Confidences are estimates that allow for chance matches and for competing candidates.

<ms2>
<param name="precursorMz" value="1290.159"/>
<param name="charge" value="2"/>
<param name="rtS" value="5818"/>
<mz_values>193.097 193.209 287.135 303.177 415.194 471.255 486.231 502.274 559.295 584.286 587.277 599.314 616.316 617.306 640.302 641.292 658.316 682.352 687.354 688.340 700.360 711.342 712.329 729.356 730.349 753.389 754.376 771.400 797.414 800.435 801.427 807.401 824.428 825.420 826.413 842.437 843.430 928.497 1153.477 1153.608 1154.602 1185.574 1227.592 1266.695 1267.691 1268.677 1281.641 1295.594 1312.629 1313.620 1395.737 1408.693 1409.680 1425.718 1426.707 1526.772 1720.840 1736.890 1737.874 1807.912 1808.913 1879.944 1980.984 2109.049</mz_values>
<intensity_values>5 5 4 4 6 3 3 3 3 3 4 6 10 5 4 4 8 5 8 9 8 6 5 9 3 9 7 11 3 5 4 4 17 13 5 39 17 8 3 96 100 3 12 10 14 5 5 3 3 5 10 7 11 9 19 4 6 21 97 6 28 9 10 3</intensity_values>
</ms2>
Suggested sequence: AITGQQTAAPNMQ[Deamidated]IPGAQIAGGAQQR
Reliability: high, 95%
Alternative assignments: none found
Modifications: deamidation on Q13
Theoretical neutral mass: 2578.2922 Da
Bonds covered: 16 of 25
From protein: Polyadenylate-binding protein (pAbp, P21187)
Residues: 494-519
Species: Drosophila melanogaster
Measured neutral mass: 2578.303 Da
Matched peaks: 287.135 -> internal-TGQ, 303.177 -> y2, 415.194 -> internal-TGQQ, 471.255 -> b5, 502.274 -> y4, 559.295 -> y5, 599.314 -> b6, 616.316 -> y6, 682.352 -> b7-H2O, 687.354 -> y7, 700.360 -> b7, 753.389 -> b8-H2O, 754.376 -> b8-NH3, 771.400 -> b8, 800.435 -> y8, 824.428 -> b9-H2O, 842.437 -> b9, 928.497 -> y9, 1153.608 -> y12, 1154.602 -> y12+i, 1266.695 -> y13, 1267.691 -> y13+i, 1281.641 -> parent-NH3²⁺, 1295.594 -> b13-H2O, 1313.620 -> b13, 1395.737 -> y14, 1408.693 -> b14-H2O, 1409.680 -> b14-NH3, 1426.707 -> b14, 1526.772 -> y15, 1720.840 -> y17-NH3, 1737.874 -> y17, 1808.913 -> y18, 1879.944 -> y19, 1980.984 -> y20, 2109.049 -> y21

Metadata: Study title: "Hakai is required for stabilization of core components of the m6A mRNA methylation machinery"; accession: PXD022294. Taxon: Drosophila melanogaster. Digestion: trypsin. For these measurements the instrument was Q Exactive Plus and fragmentation was done by HCD.